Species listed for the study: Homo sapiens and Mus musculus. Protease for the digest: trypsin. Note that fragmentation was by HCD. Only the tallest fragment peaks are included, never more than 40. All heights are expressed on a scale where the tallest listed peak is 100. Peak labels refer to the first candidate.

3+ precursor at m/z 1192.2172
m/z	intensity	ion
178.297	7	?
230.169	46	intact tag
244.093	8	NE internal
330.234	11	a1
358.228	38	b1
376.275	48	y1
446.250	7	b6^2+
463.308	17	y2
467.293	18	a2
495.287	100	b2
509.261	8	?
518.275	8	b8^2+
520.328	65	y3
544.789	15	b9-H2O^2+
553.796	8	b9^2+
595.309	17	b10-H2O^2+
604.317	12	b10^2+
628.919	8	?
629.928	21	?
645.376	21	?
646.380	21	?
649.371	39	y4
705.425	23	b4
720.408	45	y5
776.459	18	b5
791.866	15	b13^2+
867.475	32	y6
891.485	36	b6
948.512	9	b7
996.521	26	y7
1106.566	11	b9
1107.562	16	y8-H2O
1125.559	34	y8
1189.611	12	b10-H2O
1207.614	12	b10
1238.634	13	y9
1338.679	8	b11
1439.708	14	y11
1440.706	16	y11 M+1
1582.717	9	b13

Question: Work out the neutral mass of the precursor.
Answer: That works out to 3573.630 Da: (m/z − 1.00728) × 3.

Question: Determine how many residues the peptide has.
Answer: It contains 28 residues.

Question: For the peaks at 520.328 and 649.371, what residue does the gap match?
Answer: With a residue mass of 129.043, glutamate (E) matches the gap of 129.043.

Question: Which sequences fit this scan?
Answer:
  [TMT6plex]-QHPLADGSATMEDM[Oxidation]NEYSNIEEFAEGSK[TMT6plex], 98%

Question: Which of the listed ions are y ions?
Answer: y1, y2, y3, y4, y5, y6, y7, y8, y9 and y11.

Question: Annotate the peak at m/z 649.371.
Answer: The peak at m/z 649.371 is the ion y4, which here means the last 4 residues (EGSK), charge 1+.